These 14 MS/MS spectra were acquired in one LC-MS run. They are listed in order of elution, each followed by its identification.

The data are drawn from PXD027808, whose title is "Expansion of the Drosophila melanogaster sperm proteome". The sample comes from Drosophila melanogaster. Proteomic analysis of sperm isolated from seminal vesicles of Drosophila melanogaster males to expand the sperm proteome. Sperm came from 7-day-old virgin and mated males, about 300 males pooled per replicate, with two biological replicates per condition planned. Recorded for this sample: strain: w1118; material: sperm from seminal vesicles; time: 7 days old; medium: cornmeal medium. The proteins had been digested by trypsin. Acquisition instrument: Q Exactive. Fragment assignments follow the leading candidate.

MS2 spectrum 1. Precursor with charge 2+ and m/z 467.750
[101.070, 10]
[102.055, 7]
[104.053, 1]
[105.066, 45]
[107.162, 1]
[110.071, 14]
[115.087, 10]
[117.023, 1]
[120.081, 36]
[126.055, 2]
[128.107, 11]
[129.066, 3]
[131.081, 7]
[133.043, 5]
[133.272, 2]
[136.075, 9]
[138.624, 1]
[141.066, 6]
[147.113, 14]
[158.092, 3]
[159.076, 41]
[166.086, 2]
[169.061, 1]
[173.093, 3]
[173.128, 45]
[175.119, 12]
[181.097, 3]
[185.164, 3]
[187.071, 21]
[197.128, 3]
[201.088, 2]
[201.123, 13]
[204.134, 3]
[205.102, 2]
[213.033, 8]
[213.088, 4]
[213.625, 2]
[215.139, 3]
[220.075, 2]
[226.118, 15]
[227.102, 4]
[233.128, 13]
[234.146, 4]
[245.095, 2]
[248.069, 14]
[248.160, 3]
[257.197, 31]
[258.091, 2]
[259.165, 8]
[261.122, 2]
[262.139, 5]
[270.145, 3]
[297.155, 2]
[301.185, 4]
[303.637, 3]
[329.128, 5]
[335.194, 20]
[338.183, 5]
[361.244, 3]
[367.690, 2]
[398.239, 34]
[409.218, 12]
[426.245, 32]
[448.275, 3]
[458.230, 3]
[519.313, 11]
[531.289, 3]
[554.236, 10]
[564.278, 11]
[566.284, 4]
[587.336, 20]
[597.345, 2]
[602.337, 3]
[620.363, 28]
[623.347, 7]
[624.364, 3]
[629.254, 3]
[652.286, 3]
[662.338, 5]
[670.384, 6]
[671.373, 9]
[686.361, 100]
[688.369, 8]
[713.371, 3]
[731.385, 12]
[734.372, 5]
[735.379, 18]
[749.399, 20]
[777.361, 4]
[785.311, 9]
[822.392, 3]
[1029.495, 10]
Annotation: 173.128 [a2+] | 587.336 [y5+] | 147.113 [y1+] | 201.123 [b2+] | 102.055 [immonium E] | 734.372 [y6+] | 361.244 [y3+] | 248.160 [y2+] | 367.690 [y6++] | 104.053 [immonium M]
Peptide call: TVM[Oxidation]PEITK
Confidence in the match: 90%
Could also be: -
Mods: oxidation on M3
Explained intensity: 12%
Backbone bonds with an ion: 5 of 7
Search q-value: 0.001
Further peaks fit a co-eluting peptide: APC[Carbamidomethyl]PQPQPQPPGK, 3+, precursor 467.90. Ions: 204.134 [y2+] | 301.185 [y3+] | 329.128 [b3+] | 398.239 [y4+] | 554.236 [b5+] | 623.347 [y6+]

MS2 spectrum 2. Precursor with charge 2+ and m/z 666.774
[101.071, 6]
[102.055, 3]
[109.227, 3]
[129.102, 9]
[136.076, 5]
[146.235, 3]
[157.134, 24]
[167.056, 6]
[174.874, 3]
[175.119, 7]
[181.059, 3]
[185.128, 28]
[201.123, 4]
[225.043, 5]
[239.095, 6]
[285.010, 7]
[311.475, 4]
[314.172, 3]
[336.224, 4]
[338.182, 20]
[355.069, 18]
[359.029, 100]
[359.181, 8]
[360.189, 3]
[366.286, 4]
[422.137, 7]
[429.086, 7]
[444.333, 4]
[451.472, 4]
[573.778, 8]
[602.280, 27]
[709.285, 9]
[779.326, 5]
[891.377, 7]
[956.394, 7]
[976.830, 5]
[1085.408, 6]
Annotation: 185.128 [b2+] | 157.134 [a2+] | 709.285 [y5+] | 175.119 [y1+] | 136.076 [immonium Y] | 314.172 [b3+] | 102.055 [immonium E]
Peptide call: ALEYM[Oxidation]EEEM[Oxidation]R
Confidence in the match: 90%
Could also be: -
Mods: oxidation on M5 and oxidation on M9
Explained intensity: 21%
Backbone bonds with an ion: 4 of 9
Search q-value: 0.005

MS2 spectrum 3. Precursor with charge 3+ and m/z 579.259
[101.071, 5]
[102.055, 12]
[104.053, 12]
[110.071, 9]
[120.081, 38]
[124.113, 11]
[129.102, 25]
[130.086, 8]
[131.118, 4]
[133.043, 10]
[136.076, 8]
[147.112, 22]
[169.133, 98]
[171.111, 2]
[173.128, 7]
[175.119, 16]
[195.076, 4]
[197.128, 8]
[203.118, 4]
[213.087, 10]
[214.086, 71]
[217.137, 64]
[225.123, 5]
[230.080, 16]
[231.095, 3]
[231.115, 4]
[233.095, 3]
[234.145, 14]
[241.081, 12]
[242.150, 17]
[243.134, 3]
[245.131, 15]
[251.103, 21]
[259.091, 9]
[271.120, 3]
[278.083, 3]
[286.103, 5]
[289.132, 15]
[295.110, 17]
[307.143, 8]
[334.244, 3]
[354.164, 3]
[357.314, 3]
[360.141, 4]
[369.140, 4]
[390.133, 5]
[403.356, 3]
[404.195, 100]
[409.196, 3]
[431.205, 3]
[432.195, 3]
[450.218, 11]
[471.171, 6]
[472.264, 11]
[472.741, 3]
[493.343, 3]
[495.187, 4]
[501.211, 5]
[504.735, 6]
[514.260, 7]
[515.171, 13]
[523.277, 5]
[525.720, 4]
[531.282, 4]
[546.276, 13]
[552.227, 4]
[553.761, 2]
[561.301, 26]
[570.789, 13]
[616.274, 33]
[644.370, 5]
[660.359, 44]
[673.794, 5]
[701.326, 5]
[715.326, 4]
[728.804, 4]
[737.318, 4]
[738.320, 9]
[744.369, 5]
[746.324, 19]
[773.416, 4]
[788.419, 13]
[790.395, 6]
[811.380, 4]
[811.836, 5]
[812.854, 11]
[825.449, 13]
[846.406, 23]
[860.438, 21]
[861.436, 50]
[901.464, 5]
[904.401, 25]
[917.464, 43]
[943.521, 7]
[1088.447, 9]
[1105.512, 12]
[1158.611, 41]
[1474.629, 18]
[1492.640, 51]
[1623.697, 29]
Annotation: 404.195 [y3+] | 217.137 [a2+] | 616.274 [y5+] | 129.102 [y1-H2O+] | 904.401 [y7+] | 147.112 [y1+] | 746.324 [y12++] | 289.132 [y2-H2O+] | 245.131 [b2+] | 102.055 [immonium E] | 104.053 [immonium M] | 133.043 [immonium C(cam)] | 130.086 [y1-NH3+] | 307.143 [y2+] | 390.133 [internal MEE] | 501.211 [y4-H2O+] | 744.369 [y6+] | 737.318 [y12-H2O++] | 360.141 [internal EET]
Peptide call: LMEEETVC[Carbamidomethyl]KPDPC[Carbamidomethyl]K
Confidence in the match: 99%
Could also be: -
Mods: carbamidomethylation on C8 and carbamidomethylation on C13
Explained intensity: 27%
Backbone bonds with an ion: 7 of 13
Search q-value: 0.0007

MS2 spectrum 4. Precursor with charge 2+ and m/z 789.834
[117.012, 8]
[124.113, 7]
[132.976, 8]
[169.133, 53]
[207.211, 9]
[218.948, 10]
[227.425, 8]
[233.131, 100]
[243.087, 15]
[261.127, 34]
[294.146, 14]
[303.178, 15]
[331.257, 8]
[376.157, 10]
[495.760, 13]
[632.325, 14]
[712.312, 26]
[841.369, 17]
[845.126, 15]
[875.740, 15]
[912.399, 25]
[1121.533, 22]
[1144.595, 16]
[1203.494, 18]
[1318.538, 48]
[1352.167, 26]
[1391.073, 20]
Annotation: 233.131 [a2+] | 1318.538 [y12+] | 261.127 [b2+] | 712.312 [y6+] | 912.399 [y8+] | 841.369 [y7+] | 294.146 [y2+] | 376.157 [b3+]
Peptide call: M[Oxidation]IDSGFAETSETM[Oxidation]K
Confidence in the match: 90%
Could also be: -
Mods: oxidation on M1 and oxidation on M13
Explained intensity: 48%
Backbone bonds with an ion: 6 of 13
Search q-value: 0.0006

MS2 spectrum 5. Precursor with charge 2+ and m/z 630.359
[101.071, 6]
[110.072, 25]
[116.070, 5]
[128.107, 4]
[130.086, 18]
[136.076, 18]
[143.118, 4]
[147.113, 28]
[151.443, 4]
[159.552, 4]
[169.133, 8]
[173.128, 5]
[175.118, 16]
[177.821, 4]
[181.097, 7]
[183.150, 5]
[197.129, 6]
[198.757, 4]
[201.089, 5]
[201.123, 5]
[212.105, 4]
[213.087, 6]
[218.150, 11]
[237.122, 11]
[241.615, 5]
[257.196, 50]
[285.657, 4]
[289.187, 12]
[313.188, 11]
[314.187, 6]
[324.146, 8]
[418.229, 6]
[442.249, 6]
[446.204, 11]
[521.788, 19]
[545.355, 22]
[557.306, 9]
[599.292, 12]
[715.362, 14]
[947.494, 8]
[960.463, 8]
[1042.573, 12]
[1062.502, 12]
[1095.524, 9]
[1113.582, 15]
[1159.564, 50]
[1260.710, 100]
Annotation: 147.113 [y1+] | 545.355 [b4+] | 521.788 [b9++] | 130.086 [y1-NH3+] | 715.362 [y7+] | 1042.573 [b9+] | 289.187 [y3+] | 218.150 [y2+] | 557.306 [b10++] | 418.229 [y4+] | 201.123 [y2-NH3+]
Peptide call: RFLKPAEEAAK
Confidence in the match: 99%
Could also be: -
Mods: none
Explained intensity: 25%
Backbone bonds with an ion: 5 of 10
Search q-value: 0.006

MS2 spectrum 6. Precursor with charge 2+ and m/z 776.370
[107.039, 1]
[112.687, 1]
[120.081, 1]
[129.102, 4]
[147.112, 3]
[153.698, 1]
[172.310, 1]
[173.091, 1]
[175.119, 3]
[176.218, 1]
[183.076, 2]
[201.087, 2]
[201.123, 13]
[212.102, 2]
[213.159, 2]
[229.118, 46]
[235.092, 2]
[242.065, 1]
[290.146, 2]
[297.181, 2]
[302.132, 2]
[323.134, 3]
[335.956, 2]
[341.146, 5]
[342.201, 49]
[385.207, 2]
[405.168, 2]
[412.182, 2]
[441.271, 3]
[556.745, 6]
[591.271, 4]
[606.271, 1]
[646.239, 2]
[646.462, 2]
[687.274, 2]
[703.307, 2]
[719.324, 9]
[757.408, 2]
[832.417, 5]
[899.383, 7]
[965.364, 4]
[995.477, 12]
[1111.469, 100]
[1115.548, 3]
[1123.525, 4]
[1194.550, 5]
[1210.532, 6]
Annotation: 1111.469 [y9+] | 342.201 [b3+] | 229.118 [b2+] | 201.123 [a2+] | 899.383 [y7+] | 1210.532 [y10+] | 129.102 [y1-H2O+] | 441.271 [b4+] | 147.112 [y1+] | 687.274 [internal PDEGC[Carbamidomethyl]K] | 703.307 [b12++] | 213.159 [internal LV]
Peptide call: DLLVPDEGC[Carbamidomethyl]KYDK
Confidence in the match: 90%
Could also be: -
Mods: carbamidomethylation on C9
Explained intensity: 70%
Backbone bonds with an ion: 5 of 12
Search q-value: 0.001
Further peaks fit a co-eluting peptide: EAGTAQYLQSVDDR, 2+, precursor 776.87. Ions: 175.119 [y1+] | 201.087 [b2+] | 290.146 [y2+] | 591.271 [y5+] | 719.324 [y6+] | 832.417 [y7+] | 995.477 [y8+]

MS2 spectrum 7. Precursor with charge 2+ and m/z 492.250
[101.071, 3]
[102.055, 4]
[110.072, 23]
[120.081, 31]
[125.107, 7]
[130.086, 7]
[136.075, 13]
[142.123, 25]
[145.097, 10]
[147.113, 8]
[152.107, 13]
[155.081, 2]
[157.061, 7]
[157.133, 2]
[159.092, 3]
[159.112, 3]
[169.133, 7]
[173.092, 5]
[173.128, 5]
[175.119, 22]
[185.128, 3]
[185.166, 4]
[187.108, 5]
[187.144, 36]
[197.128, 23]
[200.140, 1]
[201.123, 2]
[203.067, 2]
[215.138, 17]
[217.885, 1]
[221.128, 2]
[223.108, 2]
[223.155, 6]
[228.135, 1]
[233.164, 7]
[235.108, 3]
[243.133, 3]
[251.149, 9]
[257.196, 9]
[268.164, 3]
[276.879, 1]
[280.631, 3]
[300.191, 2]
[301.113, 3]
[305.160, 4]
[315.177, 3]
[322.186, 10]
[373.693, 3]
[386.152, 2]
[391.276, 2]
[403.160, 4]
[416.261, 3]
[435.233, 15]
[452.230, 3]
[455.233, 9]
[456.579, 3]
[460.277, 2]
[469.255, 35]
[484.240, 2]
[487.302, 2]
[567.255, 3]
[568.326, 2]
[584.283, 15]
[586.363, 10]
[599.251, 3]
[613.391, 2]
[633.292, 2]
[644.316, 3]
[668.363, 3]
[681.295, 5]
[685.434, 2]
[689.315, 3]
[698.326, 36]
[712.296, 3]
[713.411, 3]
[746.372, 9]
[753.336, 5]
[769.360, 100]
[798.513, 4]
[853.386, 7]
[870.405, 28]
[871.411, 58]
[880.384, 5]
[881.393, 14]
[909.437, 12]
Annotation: 769.360 [y6+] | 698.326 [y5+] | 187.144 [a2+] | 469.255 [y3+] | 120.081 [immonium F] | 870.405 [y7+] | 197.128 [b2-H2O+] | 175.119 [y1+] | 215.138 [b2+] | 584.283 [y4+] | 145.097 [internal TA-CO] | 322.186 [y2+] | 853.386 [y7-NH3+] | 173.092 [internal TA] | 681.295 [y5-NH3+] | 305.160 [y2-NH3+] | 567.255 [y4-NH3+] | 452.230 [y3-NH3+] | 268.164 [b3-H2O+] | 301.113 [internal AND] | 155.081 [internal TA-H2O]
Peptide call: LTANDFFR
Confidence in the match: 99%
Could also be: -
Mods: none
Explained intensity: 51%
Backbone bonds with an ion: 7 of 7
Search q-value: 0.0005

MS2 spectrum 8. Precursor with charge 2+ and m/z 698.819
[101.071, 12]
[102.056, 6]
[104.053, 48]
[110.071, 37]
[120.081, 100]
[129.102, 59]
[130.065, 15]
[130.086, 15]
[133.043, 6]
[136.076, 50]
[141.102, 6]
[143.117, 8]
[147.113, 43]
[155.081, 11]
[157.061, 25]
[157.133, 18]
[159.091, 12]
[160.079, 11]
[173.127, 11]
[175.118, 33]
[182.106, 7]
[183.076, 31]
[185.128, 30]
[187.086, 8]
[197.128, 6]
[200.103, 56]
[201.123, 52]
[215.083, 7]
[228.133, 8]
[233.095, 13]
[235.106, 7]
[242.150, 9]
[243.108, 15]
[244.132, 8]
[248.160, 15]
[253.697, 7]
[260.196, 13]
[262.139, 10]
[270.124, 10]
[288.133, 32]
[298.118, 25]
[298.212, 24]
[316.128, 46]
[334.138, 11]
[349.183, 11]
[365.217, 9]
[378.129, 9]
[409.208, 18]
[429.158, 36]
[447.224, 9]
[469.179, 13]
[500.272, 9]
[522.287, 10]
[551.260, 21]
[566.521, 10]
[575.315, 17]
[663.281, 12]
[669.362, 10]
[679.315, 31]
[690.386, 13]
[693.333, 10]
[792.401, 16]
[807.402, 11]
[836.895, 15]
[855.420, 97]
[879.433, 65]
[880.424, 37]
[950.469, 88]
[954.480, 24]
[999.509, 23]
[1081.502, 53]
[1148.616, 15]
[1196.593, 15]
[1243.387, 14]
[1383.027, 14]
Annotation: 950.469 [y9+] | 879.433 [y8+] | 1081.502 [y10+] | 104.053 [immonium M] | 316.128 [b2+] | 429.158 [b3-H2O+] | 175.118 [y1+] | 288.133 [a2+] | 679.315 [y6+] | 298.118 [b2-H2O+] | 551.260 [y5+] | 792.401 [y7+] | 101.071 [immonium Q] | 159.091 [immonium W] | 349.183 [y3+] | 102.056 [a1+]
Peptide call: EWMASIQAMSSR
Confidence in the match: 99%
Could also be: -
Mods: none
Explained intensity: 31%
Backbone bonds with an ion: 8 of 11
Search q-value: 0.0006

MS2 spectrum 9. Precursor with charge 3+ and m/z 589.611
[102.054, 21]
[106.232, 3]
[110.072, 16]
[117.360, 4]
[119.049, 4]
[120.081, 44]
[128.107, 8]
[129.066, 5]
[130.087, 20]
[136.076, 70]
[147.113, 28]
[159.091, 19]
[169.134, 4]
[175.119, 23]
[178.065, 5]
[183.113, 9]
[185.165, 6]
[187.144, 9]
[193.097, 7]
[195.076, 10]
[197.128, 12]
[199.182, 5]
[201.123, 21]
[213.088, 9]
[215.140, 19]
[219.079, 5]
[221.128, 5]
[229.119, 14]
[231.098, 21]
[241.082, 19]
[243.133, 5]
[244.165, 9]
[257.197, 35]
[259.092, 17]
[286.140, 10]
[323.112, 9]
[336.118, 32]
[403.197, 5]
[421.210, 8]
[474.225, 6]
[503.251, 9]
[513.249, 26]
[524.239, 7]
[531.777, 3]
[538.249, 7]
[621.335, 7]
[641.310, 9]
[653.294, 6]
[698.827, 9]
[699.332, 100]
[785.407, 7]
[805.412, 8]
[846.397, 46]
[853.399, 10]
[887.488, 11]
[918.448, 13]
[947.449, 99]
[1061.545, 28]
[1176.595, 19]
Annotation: 699.332 [y5+] | 947.449 [y7+] | 136.076 [immonium Y] | 846.397 [y6+] | 120.081 [immonium F] | 336.118 [internal DGY] | 513.249 [y4+] | 175.119 [y1+] | 231.098 [a2+] | 201.123 [internal ID-CO] | 102.054 [a1+] | 215.140 [internal IT] | 241.082 [b2-H2O+] | 159.091 [immonium W] | 259.092 [b2+] | 110.072 [immonium H] | 229.119 [internal ID] | 197.128 [internal IT-H2O] | 286.140 [internal IDG] | 187.144 [internal IT-CO] | 474.225 [y7++] | 243.133 [internal EI]
Peptide call: EEIDGYITFWNSHR
Confidence in the match: 90%
Could also be: -
Mods: none
Explained intensity: 65%
Backbone bonds with an ion: 6 of 13
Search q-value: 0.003

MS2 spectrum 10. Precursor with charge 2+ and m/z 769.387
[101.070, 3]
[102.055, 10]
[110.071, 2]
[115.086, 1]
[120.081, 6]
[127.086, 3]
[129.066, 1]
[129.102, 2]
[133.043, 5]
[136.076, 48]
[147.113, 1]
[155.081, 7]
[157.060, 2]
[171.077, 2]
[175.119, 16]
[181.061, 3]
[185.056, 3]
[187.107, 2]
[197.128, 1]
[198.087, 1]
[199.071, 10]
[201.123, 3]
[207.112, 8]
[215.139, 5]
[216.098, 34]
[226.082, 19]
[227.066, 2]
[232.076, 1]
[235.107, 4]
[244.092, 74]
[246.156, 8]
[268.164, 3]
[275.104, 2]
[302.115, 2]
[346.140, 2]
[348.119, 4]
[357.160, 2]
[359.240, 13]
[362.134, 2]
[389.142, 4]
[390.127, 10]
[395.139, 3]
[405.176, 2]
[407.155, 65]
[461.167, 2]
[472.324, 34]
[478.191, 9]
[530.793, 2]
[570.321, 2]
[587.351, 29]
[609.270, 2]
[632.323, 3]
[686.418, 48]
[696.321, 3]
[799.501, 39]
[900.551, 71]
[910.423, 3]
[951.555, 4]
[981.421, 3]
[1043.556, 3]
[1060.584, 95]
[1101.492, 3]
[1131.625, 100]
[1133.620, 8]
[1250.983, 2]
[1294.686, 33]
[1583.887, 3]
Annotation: 1131.625 [y10+] | 1060.584 [y9+] | 244.092 [b2+] | 900.551 [y8+] | 407.155 [b3+] | 136.076 [immonium Y] | 686.418 [y6+] | 799.501 [y7+] | 216.098 [a2+] | 472.324 [y4+] | 1294.686 [y11+] | 587.351 [y5+] | 226.082 [b2-H2O+] | 175.119 [y1+] | 359.240 [y3+] | 390.127 [b3-NH3+] | 102.055 [immonium E] | 478.191 [b4+] | 207.112 [internal YA-CO] | 246.156 [y2+] | 133.043 [immonium C(cam)] | 215.139 [internal TL] | 389.142 [b3-H2O+] | 235.107 [internal YA] | 1043.556 [y9-NH3+] | 395.139 [internal YAC[Carbamidomethyl]] | 461.167 [b4-NH3+] | 227.066 [b2-NH3+] | 530.793 [y9++] | 570.321 [y5-NH3+] | 197.128 [internal TL-H2O] | 232.076 [internal AC[Carbamidomethyl]]
Peptide call: NEYAC[Carbamidomethyl]TLVDIIAR
Confidence in the match: 99%
Could also be: -
Mods: carbamidomethylation on C5
Explained intensity: 88%
Backbone bonds with an ion: 11 of 12
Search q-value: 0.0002

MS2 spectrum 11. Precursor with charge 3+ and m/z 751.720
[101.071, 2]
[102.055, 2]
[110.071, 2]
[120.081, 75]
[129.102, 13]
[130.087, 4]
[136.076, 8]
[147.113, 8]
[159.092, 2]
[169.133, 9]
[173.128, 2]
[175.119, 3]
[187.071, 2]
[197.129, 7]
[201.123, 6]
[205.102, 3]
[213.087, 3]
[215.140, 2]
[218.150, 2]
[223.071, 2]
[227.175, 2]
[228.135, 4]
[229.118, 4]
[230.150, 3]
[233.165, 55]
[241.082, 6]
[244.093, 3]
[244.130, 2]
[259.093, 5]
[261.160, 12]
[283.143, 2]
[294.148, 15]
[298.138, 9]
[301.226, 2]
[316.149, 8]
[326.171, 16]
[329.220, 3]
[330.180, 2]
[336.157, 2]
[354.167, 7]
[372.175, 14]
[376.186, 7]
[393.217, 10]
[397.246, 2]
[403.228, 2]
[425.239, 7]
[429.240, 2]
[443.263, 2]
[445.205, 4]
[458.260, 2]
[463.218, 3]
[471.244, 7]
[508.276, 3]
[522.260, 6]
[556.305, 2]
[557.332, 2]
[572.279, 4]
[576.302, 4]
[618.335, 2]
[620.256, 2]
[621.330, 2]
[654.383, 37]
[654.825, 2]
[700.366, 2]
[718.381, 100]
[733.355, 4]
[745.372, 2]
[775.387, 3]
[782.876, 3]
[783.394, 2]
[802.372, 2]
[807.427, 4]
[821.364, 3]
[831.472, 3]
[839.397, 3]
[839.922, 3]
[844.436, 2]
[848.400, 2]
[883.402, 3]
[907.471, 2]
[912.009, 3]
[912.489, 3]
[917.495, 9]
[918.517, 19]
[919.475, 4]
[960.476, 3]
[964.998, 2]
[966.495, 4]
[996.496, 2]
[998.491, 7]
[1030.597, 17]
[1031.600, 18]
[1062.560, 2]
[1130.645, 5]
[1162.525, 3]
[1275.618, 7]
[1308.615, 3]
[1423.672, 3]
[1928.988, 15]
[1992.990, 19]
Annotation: 718.381 [y6+] | 120.081 [immonium F] | 233.165 [a2+] | 654.383 [y6-CH4SO+] | 1992.990 [y17+] | 326.171 [internal PVE] | 294.148 [y2+] | 1928.988 [y17-CH4SO+] | 129.102 [y1-H2O+] | 261.160 [b2+] | 393.217 [y3+] | 298.138 [internal LDS-H2O] | 169.133 [internal PV-CO] | 147.113 [y1+] | 316.149 [internal LDS] | 376.186 [b3+] | 425.239 [internal PVEV] | 197.129 [internal PV] | 201.123 [internal SL] | 522.260 [y4+] | 228.135 [internal LN] | 130.087 [y1-NH3+] | 572.279 [internal PVEVM[Oxidation]] | 576.302 [b5+] | 445.205 [b4-H2O+] | 229.118 [internal LD] | 463.218 [b4+] | 329.220 [y3-CH4SO+] | 831.472 [y7+] | 230.150 [y2-CH4SO+] | 621.330 [y5+] | 244.130 [internal DK] | 557.332 [y5-CH4SO+] | 458.260 [y4-CH4SO+] | 102.055 [immonium E] | 173.128 [internal SL-CO] | 654.825 [b11++] | 700.366 [y6-H2O+] | 227.175 [internal LL]
Peptide call: FLDSLLNFDKDNIPVEVM[Oxidation]K
Confidence in the match: 99%
Could also be: -
Mods: oxidation on M18
Explained intensity: 66%
Backbone bonds with an ion: 12 of 18
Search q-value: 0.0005

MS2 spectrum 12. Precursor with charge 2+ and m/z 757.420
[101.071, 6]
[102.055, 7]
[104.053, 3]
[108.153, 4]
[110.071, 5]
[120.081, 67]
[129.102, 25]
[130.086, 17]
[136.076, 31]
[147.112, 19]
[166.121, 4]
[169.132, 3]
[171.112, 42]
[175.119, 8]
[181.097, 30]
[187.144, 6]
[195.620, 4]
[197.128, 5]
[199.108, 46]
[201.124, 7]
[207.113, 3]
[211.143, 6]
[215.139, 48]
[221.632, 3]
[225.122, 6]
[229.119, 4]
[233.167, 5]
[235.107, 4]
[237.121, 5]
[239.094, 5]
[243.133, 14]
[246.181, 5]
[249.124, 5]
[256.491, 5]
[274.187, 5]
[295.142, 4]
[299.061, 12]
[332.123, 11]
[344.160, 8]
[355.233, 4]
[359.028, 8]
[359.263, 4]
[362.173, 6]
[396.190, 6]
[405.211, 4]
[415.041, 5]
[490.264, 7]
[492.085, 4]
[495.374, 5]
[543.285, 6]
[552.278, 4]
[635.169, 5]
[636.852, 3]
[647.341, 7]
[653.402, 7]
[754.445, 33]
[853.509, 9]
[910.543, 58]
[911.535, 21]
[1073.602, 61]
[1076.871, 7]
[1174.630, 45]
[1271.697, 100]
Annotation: 1271.697 [y11+] | 120.081 [immonium F] | 1073.602 [y9+] | 910.543 [y8+] | 215.139 [a2+] | 199.108 [internal PT] | 1174.630 [y10+] | 171.112 [internal PT-CO] | 754.445 [y6+] | 136.076 [immonium Y] | 181.097 [internal PT-H2O] | 129.102 [y1-H2O+] | 147.112 [y1+] | 130.086 [y1-NH3+] | 243.133 [b2+] | 853.509 [y7+] | 653.402 [y5+] | 102.055 [a1+] | 201.124 [internal VT] | 225.122 [b2-H2O+] | 396.190 [internal TFF] | 211.143 [internal LP] | 246.181 [y2+] | 249.124 [internal TF] | 405.211 [internal GVTF] | 295.142 [internal FF] | 359.263 [y3+]
Peptide call: ELPTYGVTFFLVK
Confidence in the match: 99%
Could also be: -
Mods: none
Explained intensity: 77%
Backbone bonds with an ion: 10 of 12
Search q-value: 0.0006

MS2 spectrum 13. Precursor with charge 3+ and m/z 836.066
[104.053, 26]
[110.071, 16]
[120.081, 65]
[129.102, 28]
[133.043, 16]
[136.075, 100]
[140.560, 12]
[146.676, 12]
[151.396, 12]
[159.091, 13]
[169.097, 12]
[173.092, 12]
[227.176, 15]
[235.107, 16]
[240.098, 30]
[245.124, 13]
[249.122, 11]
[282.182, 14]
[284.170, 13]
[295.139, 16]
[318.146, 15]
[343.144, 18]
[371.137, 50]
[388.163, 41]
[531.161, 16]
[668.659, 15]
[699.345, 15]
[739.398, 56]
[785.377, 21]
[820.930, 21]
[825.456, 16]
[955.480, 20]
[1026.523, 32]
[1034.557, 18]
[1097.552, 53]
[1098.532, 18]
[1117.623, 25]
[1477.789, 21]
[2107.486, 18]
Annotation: 136.075 [immonium Y] | 120.081 [immonium F] | 739.398 [y15++] | 1097.552 [y11+] | 371.137 [b3+] | 1026.523 [y10+] | 240.098 [b2+] | 129.102 [y1-H2O+] | 104.053 [immonium M] | 820.930 [y16++] | 785.377 [y7+] | 1477.789 [y15+] | 955.480 [y9+] | 343.144 [a3+] | 133.043 [immonium C(cam)] | 110.071 [immonium H] | 531.161 [b4+] | 284.170 [y2+] | 169.097 [internal PA] | 249.122 [internal TF]
Peptide call: [Gln->pyro-Glu]-QQMC[Carbamidomethyl]STFYPALVAAAVTEGDVHK
Confidence in the match: 90%
Could also be: -
Mods: cyclisation to pyroglutamate on the N-terminus and carbamidomethylation on C4
Explained intensity: 66%
Backbone bonds with an ion: 10 of 22
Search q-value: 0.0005

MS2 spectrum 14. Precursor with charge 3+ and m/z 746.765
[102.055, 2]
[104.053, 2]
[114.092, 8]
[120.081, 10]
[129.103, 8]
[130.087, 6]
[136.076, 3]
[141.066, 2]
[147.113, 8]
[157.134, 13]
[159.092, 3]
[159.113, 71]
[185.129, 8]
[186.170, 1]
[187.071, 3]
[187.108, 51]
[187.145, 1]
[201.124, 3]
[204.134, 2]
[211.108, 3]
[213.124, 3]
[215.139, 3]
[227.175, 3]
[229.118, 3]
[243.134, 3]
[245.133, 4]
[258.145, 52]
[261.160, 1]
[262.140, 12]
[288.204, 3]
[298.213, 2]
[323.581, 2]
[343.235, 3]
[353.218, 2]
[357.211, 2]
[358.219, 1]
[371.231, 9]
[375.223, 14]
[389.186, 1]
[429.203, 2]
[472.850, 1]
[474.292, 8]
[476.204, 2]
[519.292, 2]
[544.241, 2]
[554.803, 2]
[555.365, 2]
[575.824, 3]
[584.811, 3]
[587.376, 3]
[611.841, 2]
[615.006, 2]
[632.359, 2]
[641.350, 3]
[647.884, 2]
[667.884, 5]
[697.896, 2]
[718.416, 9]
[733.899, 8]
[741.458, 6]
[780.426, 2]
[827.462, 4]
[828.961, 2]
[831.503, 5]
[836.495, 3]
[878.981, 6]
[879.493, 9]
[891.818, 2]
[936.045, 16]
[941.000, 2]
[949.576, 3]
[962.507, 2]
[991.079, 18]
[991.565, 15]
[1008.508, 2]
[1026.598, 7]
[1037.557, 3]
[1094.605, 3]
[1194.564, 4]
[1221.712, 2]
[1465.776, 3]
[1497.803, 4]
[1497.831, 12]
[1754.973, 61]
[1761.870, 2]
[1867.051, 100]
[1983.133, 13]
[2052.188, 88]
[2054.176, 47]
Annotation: 2052.188 [y18+] | 159.113 [a2+] | 1754.973 [y15+] | 258.145 [b3+] | 187.108 [b2+] | 991.079 [y17++] | 375.223 [y3+] | 157.134 [internal AL-CO] | 1497.831 [y13+] | 262.140 [y2+] | 718.416 [y6+] | 371.231 [b4+] | 129.103 [y1-H2O+] | 147.113 [y1+] | 474.292 [y4+] | 185.129 [internal AL] | 1026.598 [y18++] | 741.458 [b7+] | 130.087 [y1-NH3+] | 831.503 [y7+] | 245.133 [internal IM] | 827.462 [y14++] | 227.175 [internal LI] | 215.139 [internal IT] | 343.235 [a4+] | 587.376 [y5+] | 201.124 [internal LD-CO] | 229.118 [internal LD] | 357.211 [y3-H2O+] | 102.055 [immonium E] | 298.213 [internal ALI] | 104.053 [immonium M] | 353.218 [b4-H2O+] | 187.145 [internal IT-CO] | 358.219 [internal LIM]
Peptide call: SVALITRPPEETLIMLVLDK
Confidence in the match: 99%
Could also be: -
Mods: none
Explained intensity: 60%
Backbone bonds with an ion: 13 of 19
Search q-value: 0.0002